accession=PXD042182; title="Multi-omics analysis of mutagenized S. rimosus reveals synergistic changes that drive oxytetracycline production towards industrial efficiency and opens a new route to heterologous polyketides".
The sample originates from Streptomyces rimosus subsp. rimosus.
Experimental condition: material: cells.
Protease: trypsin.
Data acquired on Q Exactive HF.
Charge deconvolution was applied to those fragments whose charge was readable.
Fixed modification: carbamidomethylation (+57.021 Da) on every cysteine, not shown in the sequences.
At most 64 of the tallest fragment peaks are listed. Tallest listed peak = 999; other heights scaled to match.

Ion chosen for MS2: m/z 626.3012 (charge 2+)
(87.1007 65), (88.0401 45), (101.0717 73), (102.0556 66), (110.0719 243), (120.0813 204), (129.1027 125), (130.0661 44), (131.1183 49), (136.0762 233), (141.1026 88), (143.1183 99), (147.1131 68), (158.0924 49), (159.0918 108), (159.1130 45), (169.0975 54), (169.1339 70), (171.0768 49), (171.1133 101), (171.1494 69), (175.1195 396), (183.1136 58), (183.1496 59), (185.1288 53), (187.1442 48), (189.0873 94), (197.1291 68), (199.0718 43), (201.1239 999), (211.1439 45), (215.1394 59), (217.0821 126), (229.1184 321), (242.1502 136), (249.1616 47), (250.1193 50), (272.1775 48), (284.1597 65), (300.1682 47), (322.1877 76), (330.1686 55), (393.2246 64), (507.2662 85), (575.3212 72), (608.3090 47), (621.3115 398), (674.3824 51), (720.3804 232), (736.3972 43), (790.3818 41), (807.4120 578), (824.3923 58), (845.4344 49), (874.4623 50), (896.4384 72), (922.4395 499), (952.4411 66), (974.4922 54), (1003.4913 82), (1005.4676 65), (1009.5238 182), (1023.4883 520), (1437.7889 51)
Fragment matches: {"175.12": "y1+ +R", "322.19": "y2+ +F", "393.22": "y3+ +A", "507.27": "y4+ +N", "621.31": "y5+ +N", "720.38": "y6+ +V", "807.41": "y7+ +S", "922.44": "y8+ +D", "1023.49": "y9+ +T", "229.12": "b2+ +DL", "330.17": "b3+ +T", "158.09": "y1-NH3+", "790.38": "y7-NH3+", "1005.47": "y9-H2O+", "88.04": "a1+", "201.12": "a2+", "187.14": "int. LT-CO", "189.09": "int. TD-CO", "197.13": "int. LT-H2O", "199.07": "int. TD-H2O", "215.14": "int. LT", "217.08": "int. TD", "120.08": "imm. F"}
Suggested sequence: DLTDSVNNAFR
Conf.: 99%
Close rivals: n/a
Modifications: none
Calculated monoisotopic mass: 1250.5891 Da
Cleavages seen: 9 of 10
Protein: histidine kinase (rcsC, A0ABY3YXY5)
Organism: Streptomyces rimosus